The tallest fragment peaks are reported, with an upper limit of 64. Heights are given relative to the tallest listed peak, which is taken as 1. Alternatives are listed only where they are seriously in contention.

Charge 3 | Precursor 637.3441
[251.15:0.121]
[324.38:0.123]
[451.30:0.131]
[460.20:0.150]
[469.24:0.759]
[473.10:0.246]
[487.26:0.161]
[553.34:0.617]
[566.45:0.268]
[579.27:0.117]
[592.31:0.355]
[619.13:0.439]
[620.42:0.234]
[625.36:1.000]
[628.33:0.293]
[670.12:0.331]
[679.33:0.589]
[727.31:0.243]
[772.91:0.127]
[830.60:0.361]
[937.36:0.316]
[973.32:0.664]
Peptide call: SYDPFHLIPLSSPPALR
Match probability: 90%
Modified residues: none; Bonds covered: 5 of 16
Interpreted peaks:
553.34	y(5)
727.31	y(7) +SS
937.36	y(9) +PL
469.24	y(9) 2+
772.91	y(14) 2+
830.60	y(15) 2+ +D
251.15	b(2) +SY
973.32	b(8)
487.26	b(8) 2+
592.31	b(10) 2+ +PL
679.33	b(12) 2+ +SS
460.20	y(9)-H2O 2+

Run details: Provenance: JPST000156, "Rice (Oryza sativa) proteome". Organism: Oryza sativa. Sample details: material: undifferentiated cultured cells; extract: tryptic digest. The protease used was trypsin. Instrument: LTQ Orbitrap. Fragment m/z values are accurate only to about 0.5.